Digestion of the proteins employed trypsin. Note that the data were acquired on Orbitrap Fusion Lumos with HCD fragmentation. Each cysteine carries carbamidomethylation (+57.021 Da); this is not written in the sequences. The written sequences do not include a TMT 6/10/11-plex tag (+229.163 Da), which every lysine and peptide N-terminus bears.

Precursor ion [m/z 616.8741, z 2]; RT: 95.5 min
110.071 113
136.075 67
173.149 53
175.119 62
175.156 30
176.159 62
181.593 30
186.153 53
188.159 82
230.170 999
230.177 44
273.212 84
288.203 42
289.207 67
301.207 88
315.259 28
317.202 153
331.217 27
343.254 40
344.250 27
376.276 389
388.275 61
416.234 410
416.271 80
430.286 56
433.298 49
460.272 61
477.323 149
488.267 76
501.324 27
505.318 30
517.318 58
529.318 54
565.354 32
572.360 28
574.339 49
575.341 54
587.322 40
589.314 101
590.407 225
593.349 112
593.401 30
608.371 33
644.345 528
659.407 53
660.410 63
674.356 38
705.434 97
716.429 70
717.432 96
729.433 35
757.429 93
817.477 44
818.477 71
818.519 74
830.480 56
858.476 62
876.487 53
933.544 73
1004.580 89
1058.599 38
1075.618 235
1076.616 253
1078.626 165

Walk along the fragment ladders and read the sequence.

The precursor is at m/z 616.8741, its charge is 2+, and its neutral mass is 1231.734 Da.

From the C-terminus, the y series, with water plus one proton (19.018) as its origin:
y1 376.276: +357.258 = K(+229.16)
y3 659.407: +283.131 = possibly P + W
y4 716.429: +57.022 = G
y5 817.477: +101.048 = T
The gap from the last y ion to the whole peptide (MH+) is 415.26, which corresponds to possibly S + V, after taking off the terminal +229.16

b ladder, starting at 1.007 for a proton, read from the N-terminus:
b1 317.202: +316.195 = S with the terminal +229.16
b2 416.271: +99.069 = V
b3 517.318: +101.047 = T
b4 574.339: +57.021 = G
Between the last b ion and the whole peptide (MH+ - H2O): 640.39 = an unresolved gap

These steps get as far as SVTG<gap 283.131>K, leaving the gaps open.

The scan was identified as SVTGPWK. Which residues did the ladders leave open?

Gap 283.131 -> PW (283.132)
Peptide mass: 1231.733 Da (calculated).

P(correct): 0.98
Peaks accounted for: whole tag at 230.170; y1 at 376.276; b1 at 317.202; b2 at 416.271; y4 at 716.429; a1 at 289.207; a2 at 388.275; b3 at 517.318; y3 at 659.407; b4 at 574.339; y5 at 817.477